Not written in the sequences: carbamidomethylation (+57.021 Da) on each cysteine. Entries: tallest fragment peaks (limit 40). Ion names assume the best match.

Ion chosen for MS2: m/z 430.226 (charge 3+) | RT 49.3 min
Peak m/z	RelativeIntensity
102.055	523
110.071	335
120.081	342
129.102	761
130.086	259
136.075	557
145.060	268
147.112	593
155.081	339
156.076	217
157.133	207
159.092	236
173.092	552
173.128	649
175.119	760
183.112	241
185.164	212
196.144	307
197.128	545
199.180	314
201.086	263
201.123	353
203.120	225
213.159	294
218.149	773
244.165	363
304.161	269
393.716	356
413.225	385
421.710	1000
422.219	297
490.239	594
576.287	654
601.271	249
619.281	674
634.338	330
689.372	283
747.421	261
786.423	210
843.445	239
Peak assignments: 110.071 is imm(H), 136.075 is imm(Y), 145.060 is b2, 175.119 is y1, 393.716 is y6²⁺, 413.225 is y3, 576.287 is y4, 689.372 is y5, 786.423 is y6, 843.445 is y7
Best hit: SGSITGPLYTHR
Chance of being right: 99%
Modifications: none; Intensity explained: 25%; Source protein: Neurofilament medium polypeptide (Nefm, P08553); Taxon: Mus musculus; Observed mass: 1287.656 Da; Order not shown by the fragments: S1-G2, S3-T5, T10-H11

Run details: Taxonomy: Mus musculus. Sample conditions: material: whole brain; genotype: wild type (Grb2 fl/fl control). Protease used: trypsin. Instrument: Q Exactive Plus, HCD.